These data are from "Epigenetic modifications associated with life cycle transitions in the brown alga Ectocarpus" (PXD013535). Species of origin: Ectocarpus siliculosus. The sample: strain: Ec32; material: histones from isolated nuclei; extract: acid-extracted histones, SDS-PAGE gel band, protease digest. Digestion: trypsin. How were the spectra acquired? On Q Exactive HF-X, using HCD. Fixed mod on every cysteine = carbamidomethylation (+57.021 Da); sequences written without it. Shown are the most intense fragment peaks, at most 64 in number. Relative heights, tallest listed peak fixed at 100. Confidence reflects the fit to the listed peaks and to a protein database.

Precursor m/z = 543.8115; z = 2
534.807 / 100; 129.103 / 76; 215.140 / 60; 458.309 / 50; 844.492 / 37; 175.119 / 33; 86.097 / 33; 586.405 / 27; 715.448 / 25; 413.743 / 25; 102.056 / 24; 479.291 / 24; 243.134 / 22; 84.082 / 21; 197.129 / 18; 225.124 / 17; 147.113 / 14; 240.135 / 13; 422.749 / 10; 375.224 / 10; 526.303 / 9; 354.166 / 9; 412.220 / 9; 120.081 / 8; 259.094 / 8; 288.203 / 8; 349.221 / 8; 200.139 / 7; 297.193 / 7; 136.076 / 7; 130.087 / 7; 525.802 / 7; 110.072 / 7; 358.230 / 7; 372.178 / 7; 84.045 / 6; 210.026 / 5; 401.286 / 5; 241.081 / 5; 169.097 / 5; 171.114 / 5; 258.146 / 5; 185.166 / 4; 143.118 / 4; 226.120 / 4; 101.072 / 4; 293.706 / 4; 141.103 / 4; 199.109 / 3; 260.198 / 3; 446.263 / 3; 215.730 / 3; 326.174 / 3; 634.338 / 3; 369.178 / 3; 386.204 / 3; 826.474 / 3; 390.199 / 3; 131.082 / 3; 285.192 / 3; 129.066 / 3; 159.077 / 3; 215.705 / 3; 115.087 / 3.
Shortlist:
1) ELEEKGLIR 99%
Elemental formula: C47H83N13O16; Monoisotopic mass: 1085.6081 Da; Error: +0.3 ppm; Cleavages seen: 8 of 8; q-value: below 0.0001; Protein: 40S ribosomal protein S25 (Esi_0090_0028, D8LTW6); Location: 83-91
Interpreted peaks: {"y1 +R": 175.119, "y2 +I": 288.203, "y3 +L": 401.286, "y4 +G": 458.309, "y5 +K": 586.405, "y5++": 293.706, "y6 +E": 715.448, "y6++": 358.230, "y7 +E": 844.492, "y7++": 422.749, "y8++ +L": 479.291, "b2 +EL": 243.134, "b3 +E": 372.178, "y5-NH3++": 285.192, "y6-H2O++": 349.221, "y7-H2O": 826.474, "y7-H2O++": 413.743, "b2-H2O": 225.124, "b3-H2O": 354.166, "a1": 102.056, "a2": 215.140, "prec-H2O++": 534.807, "internal-GL-CO": 143.118, "internal-GL": 171.114, "internal-EK-H2O": 240.135, "internal-EE-H2O": 241.081, "internal-EK": 258.146, "internal-EE": 259.094, "imm. E-H2O": 84.045, "imm. K-NH3": 84.082, "imm. L/I": 86.097}